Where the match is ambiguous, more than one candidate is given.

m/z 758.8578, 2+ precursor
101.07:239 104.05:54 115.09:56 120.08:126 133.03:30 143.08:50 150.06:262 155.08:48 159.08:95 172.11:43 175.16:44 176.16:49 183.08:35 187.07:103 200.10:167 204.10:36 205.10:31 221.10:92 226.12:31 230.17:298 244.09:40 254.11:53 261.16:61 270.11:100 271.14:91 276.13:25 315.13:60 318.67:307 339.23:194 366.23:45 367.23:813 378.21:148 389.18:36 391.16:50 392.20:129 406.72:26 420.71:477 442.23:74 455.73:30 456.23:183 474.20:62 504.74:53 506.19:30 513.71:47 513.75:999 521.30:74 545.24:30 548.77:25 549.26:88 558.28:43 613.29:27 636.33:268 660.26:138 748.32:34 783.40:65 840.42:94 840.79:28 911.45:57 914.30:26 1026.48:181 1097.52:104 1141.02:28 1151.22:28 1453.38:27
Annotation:
150.06 → y1
221.10 → y2
367.23 → b1
521.30 → b3
636.33 → b4
783.40 → b5
840.42 → b6
420.71 → b6++
911.45 → b7
456.23 → b7++
1026.48 → b8
513.75 → b8++
1097.52 → b9
549.26 → b9++
613.29 → b10++
474.20 → y5-NH3
660.26 → y7-NH3
504.74 → b8-H2O++
339.23 → a1
115.09 → internal AA-CO
143.08 → internal AA
155.08 → internal PG
159.08 → internal AD-CO
172.11 → internal AQ-CO
187.07 → internal AD
200.10 → internal AQ
205.10 → internal FG
244.09 → internal GAD
270.11 → internal PGD
271.14 → internal AQA
276.13 → internal FGA
315.13 → internal DAQ
391.16 → internal DFGA
545.24 → internal PGDFGA
101.07 → immonium Q
104.05 → immonium M
120.08 → immonium F
230.17 → intact tag
Top hit: [+229.1629]-HPGDFGADAQAAM (prob. 99%)
Modified residues: a TMT 6/10/11-plex tag on the N-terminus
Molecular formula: C62[13C]4H98N17[15N]O21S
Calculated monoisotopic mass: 1515.6979 Da
Intensity explained: 80%
Bonds covered: 11 of 12
Protein's organism: Oryctolagus cuniculus
Order not fixed by the main ion series: P2-G3

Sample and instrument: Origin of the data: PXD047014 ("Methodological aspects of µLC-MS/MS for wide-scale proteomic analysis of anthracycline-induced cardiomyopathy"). Sample: Oryctolagus cuniculus. Sample conditions: strain: New Zealand White; material: left ventricular myocardium; tmt channels: daunorubicin-treated and saline control, 3 animals each. The protease used was trypsin. Fragment spectra were generated by HCD and measured on Q Exactive.